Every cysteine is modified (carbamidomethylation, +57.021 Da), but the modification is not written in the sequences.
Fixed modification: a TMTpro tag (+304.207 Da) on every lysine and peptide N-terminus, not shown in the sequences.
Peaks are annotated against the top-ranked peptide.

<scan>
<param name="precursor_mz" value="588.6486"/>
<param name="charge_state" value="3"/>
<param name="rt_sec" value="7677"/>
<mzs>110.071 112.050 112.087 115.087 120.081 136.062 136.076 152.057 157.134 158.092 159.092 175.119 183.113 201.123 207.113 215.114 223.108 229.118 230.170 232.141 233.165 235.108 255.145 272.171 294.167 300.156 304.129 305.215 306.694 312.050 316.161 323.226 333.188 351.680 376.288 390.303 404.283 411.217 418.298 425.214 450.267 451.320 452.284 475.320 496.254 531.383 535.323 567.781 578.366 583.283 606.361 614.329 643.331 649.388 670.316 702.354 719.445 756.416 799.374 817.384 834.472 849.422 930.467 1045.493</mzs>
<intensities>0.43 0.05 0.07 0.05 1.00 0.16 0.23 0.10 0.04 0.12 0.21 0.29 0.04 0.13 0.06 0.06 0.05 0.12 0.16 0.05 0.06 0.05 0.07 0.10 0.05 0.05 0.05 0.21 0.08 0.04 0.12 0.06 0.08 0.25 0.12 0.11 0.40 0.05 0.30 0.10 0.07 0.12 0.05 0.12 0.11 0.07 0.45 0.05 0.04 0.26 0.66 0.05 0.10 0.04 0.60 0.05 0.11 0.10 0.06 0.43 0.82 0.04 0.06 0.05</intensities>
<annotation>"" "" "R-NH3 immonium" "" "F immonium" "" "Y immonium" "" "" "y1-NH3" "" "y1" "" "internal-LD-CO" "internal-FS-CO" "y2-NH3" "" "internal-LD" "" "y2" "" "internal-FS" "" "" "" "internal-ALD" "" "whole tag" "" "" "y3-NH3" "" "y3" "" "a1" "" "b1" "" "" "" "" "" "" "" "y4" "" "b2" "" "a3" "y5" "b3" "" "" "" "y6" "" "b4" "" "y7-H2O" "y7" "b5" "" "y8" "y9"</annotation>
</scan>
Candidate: VMALDIFSSYTGR (almost certain, 99%)
Molecular formula: C73[13C]7H127N17[15N]2O23S
Precursor mass error: -0.5 ppm
Intensity explained: 66%
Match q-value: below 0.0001
Taxon: Homo sapiens
Residues whose order the peaks leave open: none

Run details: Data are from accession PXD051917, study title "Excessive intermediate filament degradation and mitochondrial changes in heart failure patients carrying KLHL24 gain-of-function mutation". Sample: Homo sapiens. The digesting enzyme was trypsin. The instrument in this experiment was Orbitrap Exploris 480; ions were fragmented by HCD.